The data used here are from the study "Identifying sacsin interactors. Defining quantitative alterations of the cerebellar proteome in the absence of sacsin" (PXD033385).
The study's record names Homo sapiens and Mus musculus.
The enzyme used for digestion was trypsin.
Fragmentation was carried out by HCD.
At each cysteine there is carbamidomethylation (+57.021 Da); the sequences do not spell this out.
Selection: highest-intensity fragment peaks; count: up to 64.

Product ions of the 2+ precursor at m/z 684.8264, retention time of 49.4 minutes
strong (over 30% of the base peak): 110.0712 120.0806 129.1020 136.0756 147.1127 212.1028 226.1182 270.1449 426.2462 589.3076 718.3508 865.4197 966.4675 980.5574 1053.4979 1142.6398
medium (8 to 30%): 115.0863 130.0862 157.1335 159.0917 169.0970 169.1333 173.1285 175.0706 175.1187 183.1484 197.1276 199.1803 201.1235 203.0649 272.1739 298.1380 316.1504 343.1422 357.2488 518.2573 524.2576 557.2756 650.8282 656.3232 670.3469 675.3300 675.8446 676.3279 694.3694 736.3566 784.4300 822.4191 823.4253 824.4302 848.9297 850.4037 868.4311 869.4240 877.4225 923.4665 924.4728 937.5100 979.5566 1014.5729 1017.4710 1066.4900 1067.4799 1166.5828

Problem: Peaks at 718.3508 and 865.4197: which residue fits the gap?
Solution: Observed 147.0689, residue mass 147.0684, matched to phenylalanine (F).

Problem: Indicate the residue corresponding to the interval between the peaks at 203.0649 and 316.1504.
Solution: They sit 113.0855 apart, and that matches leucine or isoleucine (L/I) (residue mass 113.0841).

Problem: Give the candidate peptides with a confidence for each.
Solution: DSLSTFEYPGPR, 99%

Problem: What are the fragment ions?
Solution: y1+ = 175.1187, y2+ = 272.1739, y4+ = 426.2462, y5+ = 589.3076, y6+ = 718.3508, y7+ = 865.4197, y8+ = 966.4675, y9+ = 1053.4979, y10+ = 1166.5828, b2+ = 203.0649, b3+ = 316.1504, b3-H2O+ = 298.1380, a2+ = 175.0706, imm F = 120.0806, imm Y = 136.0756

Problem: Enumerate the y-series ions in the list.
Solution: y1, y2, y4, y5, y6, y7, y8, y9 and y10.

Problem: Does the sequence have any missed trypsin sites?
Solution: Missed cleavages: none.

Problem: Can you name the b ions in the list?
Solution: b2 and b3.